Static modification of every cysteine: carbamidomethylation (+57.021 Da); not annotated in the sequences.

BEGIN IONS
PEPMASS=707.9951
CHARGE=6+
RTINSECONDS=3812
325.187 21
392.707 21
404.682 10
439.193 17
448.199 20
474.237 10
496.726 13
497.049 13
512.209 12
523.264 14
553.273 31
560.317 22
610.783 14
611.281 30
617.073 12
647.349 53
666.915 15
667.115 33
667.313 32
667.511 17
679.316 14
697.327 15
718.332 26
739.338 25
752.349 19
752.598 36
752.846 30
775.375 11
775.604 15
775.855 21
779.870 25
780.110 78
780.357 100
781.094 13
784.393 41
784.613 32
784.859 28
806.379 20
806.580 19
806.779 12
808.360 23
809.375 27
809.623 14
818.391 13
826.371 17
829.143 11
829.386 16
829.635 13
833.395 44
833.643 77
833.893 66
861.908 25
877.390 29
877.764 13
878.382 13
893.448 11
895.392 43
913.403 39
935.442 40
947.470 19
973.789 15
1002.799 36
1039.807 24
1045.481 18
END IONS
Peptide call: DTASHVQSSPVQSDSSTAKEHGHFSSLSQDSAYHSGIQSR
Estimated confidence: highly likely
Lower-ranked matches: nothing close
Formula: C175H268N56O68; Backbone bonds with an ion: 18 of 39; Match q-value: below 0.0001; Taxon: Homo sapiens; Neutral mass: 4241.927 Da; Residues whose order the peaks leave open: D1-H5, P10-V11, D14-H23, S26-L27, S28-Q29, S31-A32, G36-R40
Assignments:
  325.187 internal PVQ
  392.707 y7 2+
  404.682 b8-H2O 2+
  448.199 b9-H2O 2+
  474.237 y8 2+
  496.726 b10-H2O 2+
  512.209 b5
  553.273 y10 2+
  560.317 y5
  610.783 y11 2+
  611.281 b6
  647.349 y6
  718.332 y13 2+
  739.338 b7
  808.360 b8-H2O
  818.391 y15 2+
  826.371 b8
  861.908 y16 2+
  895.392 b9-H2O
  913.403 b9
  935.442 y17 2+
  947.470 y8
  973.789 y27 3+
  1002.799 y28 3+
  1045.481 y29 3+

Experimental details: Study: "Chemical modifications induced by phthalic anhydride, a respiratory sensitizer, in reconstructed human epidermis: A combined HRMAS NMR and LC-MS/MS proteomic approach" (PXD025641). The biological material was derived from Homo sapiens. Sample conditions: material: reconstructed human epidermis. Digest: trypsin. Acquisition instrument: Q Exactive HF.